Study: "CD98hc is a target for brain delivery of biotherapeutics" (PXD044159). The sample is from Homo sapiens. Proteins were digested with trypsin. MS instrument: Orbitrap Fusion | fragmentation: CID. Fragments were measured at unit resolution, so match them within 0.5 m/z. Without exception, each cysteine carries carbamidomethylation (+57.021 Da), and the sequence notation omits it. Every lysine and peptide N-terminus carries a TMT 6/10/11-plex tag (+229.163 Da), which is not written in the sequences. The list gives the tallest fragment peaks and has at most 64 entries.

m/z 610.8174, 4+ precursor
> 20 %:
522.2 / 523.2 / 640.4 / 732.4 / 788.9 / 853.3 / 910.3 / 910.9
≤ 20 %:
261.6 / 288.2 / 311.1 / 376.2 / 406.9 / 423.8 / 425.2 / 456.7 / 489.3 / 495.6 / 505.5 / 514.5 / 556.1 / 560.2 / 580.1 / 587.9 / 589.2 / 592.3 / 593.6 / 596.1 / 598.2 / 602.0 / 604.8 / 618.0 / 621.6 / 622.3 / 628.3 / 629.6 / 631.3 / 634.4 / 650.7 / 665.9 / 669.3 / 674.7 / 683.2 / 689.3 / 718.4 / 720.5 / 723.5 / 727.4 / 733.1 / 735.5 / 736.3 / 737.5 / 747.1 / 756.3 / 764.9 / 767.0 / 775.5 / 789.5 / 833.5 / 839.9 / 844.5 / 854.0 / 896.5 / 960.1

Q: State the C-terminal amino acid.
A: Arginine, R.

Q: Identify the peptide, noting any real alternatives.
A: DLVAFHDFSSDLENVPHLR
Probability correct: 99%

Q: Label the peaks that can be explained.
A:
mz,ion
261.6,y4++
288.2,y2+
425.2,y3+
456.7,b6++
489.3,y8++
522.2,y4+
523.2,y4+ isotope
587.9,b8++
621.6,y5+
628.3,b4+
732.4,b11++
735.5,y6+
736.3,y6+ isotope
764.9,y13++
775.5,b5+
788.9,b12++
833.5,y14++
853.3,b13++
910.9,b14++
960.1,b15++

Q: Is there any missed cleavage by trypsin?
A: Zero missed sites.

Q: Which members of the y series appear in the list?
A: y2, y3, y4, y5, y6, y8, y13 and y14.

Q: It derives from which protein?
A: Prolargin (PRELP, P51888), residues 335 to 353.

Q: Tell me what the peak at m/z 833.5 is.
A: Ion y14++ is the peak at m/z 833.5: the last 14 residues (HDFSSDLENVPHLR), charge 2+.